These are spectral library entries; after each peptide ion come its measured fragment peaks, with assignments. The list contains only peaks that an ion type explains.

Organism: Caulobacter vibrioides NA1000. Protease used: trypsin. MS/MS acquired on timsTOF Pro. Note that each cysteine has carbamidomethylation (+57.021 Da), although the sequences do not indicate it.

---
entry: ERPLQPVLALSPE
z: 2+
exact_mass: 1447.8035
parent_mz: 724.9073
peak_mz: [245.111,332.145,410.733,467.278,496.278,502.799,516.267,550.832,581.366,594.350,602.852,624.347,629.346,715.899,820.466,821.473,825.460,933.554,1004.584,1117.669,1186.705,1204.704,1205.712]
h: [73,73,9,17,16,100,22,9,21,10,28,46,11,23,11,11,19,27,23,89,10,36,40]
ion: ["y2","y3","b7++","b8++","b4","b9++","y5","b10-NH3++","int. PVLALS","b11-NH3++","b11++","b5","y6","precursor-H2O++","b7","b7 M+1","y8","b8","b9","b10","b11-H2O","b11","b11 M+1"]
Assignment confidence: very high, 98%

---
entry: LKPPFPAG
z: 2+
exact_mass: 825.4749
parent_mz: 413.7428
peak_mz: [244.128,339.240,342.177,391.193,436.293,439.231,470.273,488.247,510.264,555.365,566.330,583.350,585.300,713.393]
h: [18,3,26,11,8,22,3,8,9,3,7,16,100,3]
ion: ["y3","b3","int. PPF","y4","b4","int. PPFP","int. KPPF","y5","int. PPFPA","a5","b5-NH3","b5","y6","y7"]
Assignment confidence: very high, 98%

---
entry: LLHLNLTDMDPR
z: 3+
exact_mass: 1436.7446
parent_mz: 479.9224
peak_mz: [272.168,341.217,364.235,477.320,478.282,563.364,591.367,633.264,687.420,704.455,829.392,902.510]
h: [100,16,23,33,21,11,29,38,8,8,9,37]
ion: ["y2","int. LNL","b3","b4","int. LHLN","a5","b5","y5","b6-NH3","b6","y7-H2O","b8-H2O"]
Assignment confidence: very high, 98%